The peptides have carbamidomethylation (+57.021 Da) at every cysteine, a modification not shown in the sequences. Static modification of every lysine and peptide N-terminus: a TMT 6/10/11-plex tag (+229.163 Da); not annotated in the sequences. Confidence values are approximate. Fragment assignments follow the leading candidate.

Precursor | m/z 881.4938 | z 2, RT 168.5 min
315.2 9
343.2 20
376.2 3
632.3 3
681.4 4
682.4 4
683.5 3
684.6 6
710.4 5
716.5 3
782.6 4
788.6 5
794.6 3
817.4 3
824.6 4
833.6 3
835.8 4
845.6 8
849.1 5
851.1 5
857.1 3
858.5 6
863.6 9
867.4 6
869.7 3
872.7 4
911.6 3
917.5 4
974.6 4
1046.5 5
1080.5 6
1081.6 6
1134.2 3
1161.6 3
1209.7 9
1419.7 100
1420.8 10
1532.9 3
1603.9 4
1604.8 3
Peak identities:
315.2: a1+
343.2: b1+
710.4: y11++
716.5: b4+
788.6: y6+
845.6: b5+
872.7: precursor-H2O++
917.5: y7+
974.6: b6+
1046.5: y8+
1209.7: y9+
1419.7: y11+
1420.8: y11+ iso1
Match: IPLYEECQLLVR
Chance of being right: 99%
Alternatives: none
Mass error: +1.9 ppm | Cleavages seen: 5 of 11 | Protein match: 5'-3' DNA helicase ZGRF1 (ZGRF1, Q86YA3)

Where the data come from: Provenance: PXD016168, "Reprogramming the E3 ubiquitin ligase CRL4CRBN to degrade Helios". The sample analysed here came from Homo sapiens. The enzyme used for digestion was trypsin. MS2 spectra: CID, acquired on Orbitrap Fusion Lumos. Fragment tolerance: 0.5 m/z.